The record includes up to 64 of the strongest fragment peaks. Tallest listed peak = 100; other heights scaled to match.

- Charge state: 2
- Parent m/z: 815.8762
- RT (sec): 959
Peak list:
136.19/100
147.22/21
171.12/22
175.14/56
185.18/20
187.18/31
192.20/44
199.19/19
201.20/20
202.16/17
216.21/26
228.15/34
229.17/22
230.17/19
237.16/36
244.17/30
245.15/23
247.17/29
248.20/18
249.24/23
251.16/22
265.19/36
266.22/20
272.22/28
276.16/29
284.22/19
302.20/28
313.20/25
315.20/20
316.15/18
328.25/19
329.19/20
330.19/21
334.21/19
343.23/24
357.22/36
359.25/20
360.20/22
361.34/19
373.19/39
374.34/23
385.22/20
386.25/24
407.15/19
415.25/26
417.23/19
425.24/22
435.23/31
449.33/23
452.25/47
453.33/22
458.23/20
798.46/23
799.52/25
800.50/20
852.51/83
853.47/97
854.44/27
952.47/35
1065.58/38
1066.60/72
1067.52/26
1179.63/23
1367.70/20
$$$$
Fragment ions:
175.14,y1
452.25,y3
852.51,y7
1065.58,y9
265.19,b2
1179.63,b11
272.22,y2-17
247.17,b2-18
334.21,b3-18
435.23,b4-18
237.16,a2
425.24,a4
Peptide matches:
1. YTSTLNVGNNDYNR | 90%
Error: -0.3 ppm
Explained intensity: 24%
Specificity: one end was not made by the enzyme
Order not shown by the fragments: Y1-T2, S3-L5, N6-V7, G8-D11, Y12-N13

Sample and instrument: The origin of the sample is Apis mellifera. Sample conditions: material: hemocytes; extract: cell-surface tryptic shaving peptides. Digestion of the proteins employed trypsin. Acquired on Orbitrap Exploris 240 with HCD. The fragment scans are low resolution (about ±0.5 m/z).